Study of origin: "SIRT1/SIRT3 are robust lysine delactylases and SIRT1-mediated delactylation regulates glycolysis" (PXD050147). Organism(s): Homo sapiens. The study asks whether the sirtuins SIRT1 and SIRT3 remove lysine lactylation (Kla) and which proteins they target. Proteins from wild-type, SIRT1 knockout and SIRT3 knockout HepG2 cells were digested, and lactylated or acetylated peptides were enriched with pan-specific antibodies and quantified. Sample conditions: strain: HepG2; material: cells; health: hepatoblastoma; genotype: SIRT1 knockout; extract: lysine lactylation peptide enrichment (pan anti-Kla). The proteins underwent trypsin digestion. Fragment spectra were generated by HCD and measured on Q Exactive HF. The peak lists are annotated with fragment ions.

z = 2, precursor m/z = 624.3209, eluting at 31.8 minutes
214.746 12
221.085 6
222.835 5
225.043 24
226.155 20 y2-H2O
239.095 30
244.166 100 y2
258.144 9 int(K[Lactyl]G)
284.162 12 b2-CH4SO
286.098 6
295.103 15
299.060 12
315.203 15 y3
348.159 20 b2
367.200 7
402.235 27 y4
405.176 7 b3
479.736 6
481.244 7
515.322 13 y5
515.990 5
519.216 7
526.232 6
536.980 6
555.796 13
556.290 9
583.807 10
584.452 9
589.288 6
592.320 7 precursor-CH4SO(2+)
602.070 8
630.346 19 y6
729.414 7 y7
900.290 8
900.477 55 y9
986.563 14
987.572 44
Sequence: M[Oxidation]K[Lactyl]GNVDISAPK
Confidence: moderate
Precursor neutral mass: 1246.627 Da